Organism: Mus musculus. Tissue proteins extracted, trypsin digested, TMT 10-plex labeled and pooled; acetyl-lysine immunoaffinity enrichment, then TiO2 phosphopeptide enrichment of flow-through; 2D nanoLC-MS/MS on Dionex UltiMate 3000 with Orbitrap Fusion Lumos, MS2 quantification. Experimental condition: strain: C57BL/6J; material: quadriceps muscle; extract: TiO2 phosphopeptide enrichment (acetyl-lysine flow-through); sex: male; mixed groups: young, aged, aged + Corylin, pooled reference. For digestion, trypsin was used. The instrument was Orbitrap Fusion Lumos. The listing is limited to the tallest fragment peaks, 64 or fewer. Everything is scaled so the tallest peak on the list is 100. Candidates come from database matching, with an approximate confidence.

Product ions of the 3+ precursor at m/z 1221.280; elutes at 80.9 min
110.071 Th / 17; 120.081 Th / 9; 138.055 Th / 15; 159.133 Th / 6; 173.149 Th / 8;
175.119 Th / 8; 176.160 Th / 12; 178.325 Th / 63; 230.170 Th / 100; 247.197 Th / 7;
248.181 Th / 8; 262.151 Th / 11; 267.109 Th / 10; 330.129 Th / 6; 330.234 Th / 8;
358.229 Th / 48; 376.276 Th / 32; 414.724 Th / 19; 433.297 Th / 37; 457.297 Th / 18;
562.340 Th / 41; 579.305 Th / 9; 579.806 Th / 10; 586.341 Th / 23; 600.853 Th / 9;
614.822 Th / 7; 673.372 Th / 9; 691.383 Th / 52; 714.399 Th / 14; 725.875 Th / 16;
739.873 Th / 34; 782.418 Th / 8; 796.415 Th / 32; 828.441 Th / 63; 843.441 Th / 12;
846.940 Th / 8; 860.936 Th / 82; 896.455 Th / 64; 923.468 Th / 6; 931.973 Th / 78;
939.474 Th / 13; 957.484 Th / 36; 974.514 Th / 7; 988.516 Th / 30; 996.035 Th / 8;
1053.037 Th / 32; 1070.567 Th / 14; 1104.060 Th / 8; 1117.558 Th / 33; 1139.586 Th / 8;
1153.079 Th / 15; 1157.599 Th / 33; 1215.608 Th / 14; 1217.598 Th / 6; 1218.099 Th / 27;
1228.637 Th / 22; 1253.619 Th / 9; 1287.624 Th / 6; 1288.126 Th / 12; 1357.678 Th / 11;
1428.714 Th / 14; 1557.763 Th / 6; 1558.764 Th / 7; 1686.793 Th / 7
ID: [TMT6plex]-QVEQEK[TMT6plex]C[Methylthio]ELQ[Deamidated]AALEEAEASLEHEEGK[TMT6plex] (toss-up); alternatively [TMT6plex]-QVEQEK[TMT6plex]C[Methylthio]EIQ[Deamidated]AALEEAEASLEHEEGK[TMT6plex] (toss-up)
Explained peaks (top candidate):
376.28	y1
433.30	y2
562.34	y3
691.38	y4
828.44	y5
414.72	y5²⁺
957.48	y6
1070.57	y7
1157.60	y8
579.31	y8²⁺
1228.64	y9
614.82	y9²⁺
1357.68	y10
1428.71	y11
1557.76	y12
1686.79	y13
358.23	b1
457.30	b2
586.34	b3
714.40	b4
843.44	b5
600.85	b6²⁺
739.87	b8²⁺
796.42	b9²⁺
860.94	b10²⁺
896.46	b11²⁺
931.97	b12²⁺
988.52	b13²⁺
1053.04	b14²⁺
1117.56	b15²⁺
1153.08	b16²⁺
1217.60	b17²⁺
673.37	y4-H2O
939.47	y6-H2O
1139.59	y8-H2O
923.47	b12-NH3²⁺
1287.62	b19-H2O²⁺
1288.13	b19-NH3²⁺
330.23	a1
1215.61	parent-NH3³⁺
267.11	EH internal
330.13	EEA internal
110.07	Imm-H
230.17	cleaved tag
579.81	y8²⁺ isotope
1558.76	y12 isotope